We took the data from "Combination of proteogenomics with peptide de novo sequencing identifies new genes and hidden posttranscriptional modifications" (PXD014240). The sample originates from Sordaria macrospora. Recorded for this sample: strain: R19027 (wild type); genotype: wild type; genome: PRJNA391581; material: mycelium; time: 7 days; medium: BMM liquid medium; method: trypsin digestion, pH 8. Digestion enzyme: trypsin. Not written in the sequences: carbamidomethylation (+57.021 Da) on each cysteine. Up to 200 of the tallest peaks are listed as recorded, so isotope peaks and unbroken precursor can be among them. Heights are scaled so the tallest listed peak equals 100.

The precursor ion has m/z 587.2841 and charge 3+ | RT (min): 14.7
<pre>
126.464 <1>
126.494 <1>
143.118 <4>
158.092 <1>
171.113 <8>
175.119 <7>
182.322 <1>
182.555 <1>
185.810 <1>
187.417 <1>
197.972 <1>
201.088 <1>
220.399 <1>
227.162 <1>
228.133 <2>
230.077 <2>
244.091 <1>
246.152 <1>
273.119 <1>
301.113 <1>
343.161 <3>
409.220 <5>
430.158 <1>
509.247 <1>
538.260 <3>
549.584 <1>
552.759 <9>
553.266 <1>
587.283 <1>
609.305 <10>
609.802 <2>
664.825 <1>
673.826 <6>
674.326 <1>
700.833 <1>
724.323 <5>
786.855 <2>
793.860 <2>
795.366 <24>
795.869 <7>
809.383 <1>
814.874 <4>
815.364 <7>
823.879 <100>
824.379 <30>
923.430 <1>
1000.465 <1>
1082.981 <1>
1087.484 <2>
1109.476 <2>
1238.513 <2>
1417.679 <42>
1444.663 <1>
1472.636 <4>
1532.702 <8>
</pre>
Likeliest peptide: IGGDAELSHRGEEYAR
Estimated probability: 0.99
Monoisotopic mass: 1758.8285 Da
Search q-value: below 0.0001
Protein match: fructose-2,6-bisphosphate 2-phosphatase (SMACR_08713, A0A8S8ZIY7)
Protein positions: 244-259
Precursor neutral mass: 1758.830 Da
Residues whose order the peaks leave open: H9-R10, G11-E12, Y14-A15
Annotated peaks:
143.118	a2
158.092	y1-NH3
171.113	b2
175.119	y1
201.088	internal-AE
228.133	b3
230.077	internal-GGD
244.091	internal-GDA
301.113	internal-GGDA
343.161	b4
409.220	y3
509.247	y8(2+)
538.260	y4
552.759	y9(2+)
553.266	y9(2+) M+1
587.283	prec(3+)
609.305	y10(2+)
609.802	y10(2+) M+1
664.825	y11-H2O(2+)
673.826	y11(2+)
674.326	y11(2+) M+1
700.833	y12-NH3(2+)
724.323	y6
786.855	y14-NH3(2+)
795.366	y14(2+)
795.869	y14(2+) M+1
814.874	y15-H2O(2+)
815.364	y15-NH3(2+)
823.879	y15(2+)
824.379	y15(2+) M+1
1000.465	y8-NH3
1087.484	y9-NH3
1417.679	y12
1532.702	y13